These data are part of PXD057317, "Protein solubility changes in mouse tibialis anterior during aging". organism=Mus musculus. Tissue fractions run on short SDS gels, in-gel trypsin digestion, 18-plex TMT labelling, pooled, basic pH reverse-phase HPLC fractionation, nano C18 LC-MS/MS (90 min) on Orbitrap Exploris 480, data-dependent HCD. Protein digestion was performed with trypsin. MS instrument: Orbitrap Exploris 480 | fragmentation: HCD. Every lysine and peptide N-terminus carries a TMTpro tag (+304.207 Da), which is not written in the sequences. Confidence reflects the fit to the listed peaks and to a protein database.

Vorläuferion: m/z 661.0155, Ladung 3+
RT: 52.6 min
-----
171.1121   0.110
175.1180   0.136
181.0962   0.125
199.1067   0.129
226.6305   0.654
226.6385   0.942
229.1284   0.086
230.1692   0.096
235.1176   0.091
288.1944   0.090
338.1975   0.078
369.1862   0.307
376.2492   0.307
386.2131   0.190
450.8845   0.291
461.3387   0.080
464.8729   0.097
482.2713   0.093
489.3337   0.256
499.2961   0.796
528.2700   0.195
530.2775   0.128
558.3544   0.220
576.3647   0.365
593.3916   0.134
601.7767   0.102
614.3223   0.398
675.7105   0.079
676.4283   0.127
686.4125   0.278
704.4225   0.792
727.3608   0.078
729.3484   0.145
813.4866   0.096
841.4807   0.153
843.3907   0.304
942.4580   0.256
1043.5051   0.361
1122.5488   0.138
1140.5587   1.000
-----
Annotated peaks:
175.12	y1
386.21	y3
499.30	y4
614.32	y5
729.35	y6
843.39	y7
942.46	y8
1043.51	y9
1140.56	y10
376.25	b1
489.33	b2
576.36	b3
704.42	b4
841.48	b5
369.19	y3-17
482.27	y4-17
1122.55	y10-18
558.35	b3-18
686.41	b4-18
461.34	a2
676.43	a4
813.49	a5
171.11	int(PT-28)
181.10	int(PT-18)
199.11	int(PT)
235.12	int(HP)
Leading candidate: ALSQHPTVNDDLPNR (high)
Modified residues: only the fixed ones
Chemical formula: C78[13C]7H138N24[15N]2O28
Cleavages seen: 13 of 14
From protein: Flavin-containing monooxygenase 5 (Fmo5, P97872)
Location: 278-292
Neutral mass: 1980.025 Da